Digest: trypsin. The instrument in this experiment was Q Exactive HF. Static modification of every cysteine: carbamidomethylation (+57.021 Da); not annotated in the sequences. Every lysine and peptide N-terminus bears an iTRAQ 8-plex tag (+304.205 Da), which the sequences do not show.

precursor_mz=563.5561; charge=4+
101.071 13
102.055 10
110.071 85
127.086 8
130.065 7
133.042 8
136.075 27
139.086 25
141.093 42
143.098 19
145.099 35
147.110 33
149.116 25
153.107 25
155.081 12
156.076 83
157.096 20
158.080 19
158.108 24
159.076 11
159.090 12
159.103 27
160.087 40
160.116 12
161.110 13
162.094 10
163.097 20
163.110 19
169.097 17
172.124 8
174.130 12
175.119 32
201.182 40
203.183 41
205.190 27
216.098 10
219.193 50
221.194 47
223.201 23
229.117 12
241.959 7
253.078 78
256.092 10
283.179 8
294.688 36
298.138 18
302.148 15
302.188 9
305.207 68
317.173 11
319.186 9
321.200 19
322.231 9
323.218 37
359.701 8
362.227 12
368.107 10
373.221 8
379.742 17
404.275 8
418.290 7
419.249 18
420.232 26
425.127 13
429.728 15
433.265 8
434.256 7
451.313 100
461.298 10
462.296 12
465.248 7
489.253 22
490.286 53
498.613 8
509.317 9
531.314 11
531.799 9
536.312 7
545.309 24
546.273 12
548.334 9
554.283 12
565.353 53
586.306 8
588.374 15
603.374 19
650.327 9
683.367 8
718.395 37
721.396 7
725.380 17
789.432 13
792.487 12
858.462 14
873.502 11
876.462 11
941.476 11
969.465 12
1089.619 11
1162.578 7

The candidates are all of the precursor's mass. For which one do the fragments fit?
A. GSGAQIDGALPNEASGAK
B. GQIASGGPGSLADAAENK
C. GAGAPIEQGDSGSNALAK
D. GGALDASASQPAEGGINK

The answer is GGALDASASQPAEGGINK, option D.

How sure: secure, 99%
Fragment annotation:
| m/z | ion |
|---|---|
| 451.313 | y1 |
| 305.207 | tag ion |
| 565.353 | y2 |
| 490.286 | b3 |
| 718.395 | b5 |
| 545.309 | y8^2+ |
| 603.374 | b4 |
| 298.138 | int. PAE |
| 419.249 | b2 |
| 858.462 | b7-H2O |
| 101.071 | imm(Q) |
| 789.432 | b6 |
| 792.487 | y5 |
| 362.227 | b1 |
| 462.296 | a3 |
| 1089.619 | y8 |
| 876.462 | b7 |
| 102.055 | imm(E) |
| 548.334 | y2-NH3 |
| 283.179 | y2^2+ |
| 536.312 | y8-H2O^2+ |
| 1162.578 | b10 |